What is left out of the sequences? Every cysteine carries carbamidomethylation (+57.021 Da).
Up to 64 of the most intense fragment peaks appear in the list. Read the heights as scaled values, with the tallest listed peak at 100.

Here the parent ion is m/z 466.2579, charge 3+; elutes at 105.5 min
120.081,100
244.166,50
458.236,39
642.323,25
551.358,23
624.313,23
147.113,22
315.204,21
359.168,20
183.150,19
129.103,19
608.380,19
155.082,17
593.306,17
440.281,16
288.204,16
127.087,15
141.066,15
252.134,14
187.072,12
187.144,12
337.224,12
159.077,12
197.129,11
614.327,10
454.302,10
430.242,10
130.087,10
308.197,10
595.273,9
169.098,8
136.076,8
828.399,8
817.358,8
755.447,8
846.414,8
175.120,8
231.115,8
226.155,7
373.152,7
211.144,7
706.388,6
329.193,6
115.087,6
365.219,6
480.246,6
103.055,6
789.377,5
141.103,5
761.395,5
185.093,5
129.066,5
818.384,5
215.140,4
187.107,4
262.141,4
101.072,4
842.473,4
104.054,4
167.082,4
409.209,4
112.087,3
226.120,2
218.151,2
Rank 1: SRDVPSFGPPIPK [confident]
Elemental formula: C64H101N17O18
Protein: Signal-induced proliferation-associated 1-like protein 1 (SIPA1L1, O43166)
Residues whose order the peaks leave open: S1-D3, P10-I11
Explained peaks:
mz,ion
112.087,imm(R-NH3)
120.081,imm(F)
127.087,int GP-CO
129.103,y1-H2O+
130.087,y1-NH3+
147.113,y1+
155.082,int GP
167.082,int PS-H2O
183.150,int PI-CO
185.093,int PS
197.129,int VP
211.144,int PI
226.155,y2-H2O+
244.166,y2+
252.134,int GPP
308.197,int PPI
359.168,b3+
365.219,int GPPI
430.242,a4+
454.302,y4+
458.236,b4+
551.358,y5+
608.380,y6+
614.327,a6+
624.313,b6-H2O+
642.323,b6+
755.447,y7+
828.399,b8-H2O+
842.473,y8+
846.414,b8+

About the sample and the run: Material from Homo sapiens was analysed. Protease for the digest: trypsin. The data were collected using HCD fragmentation.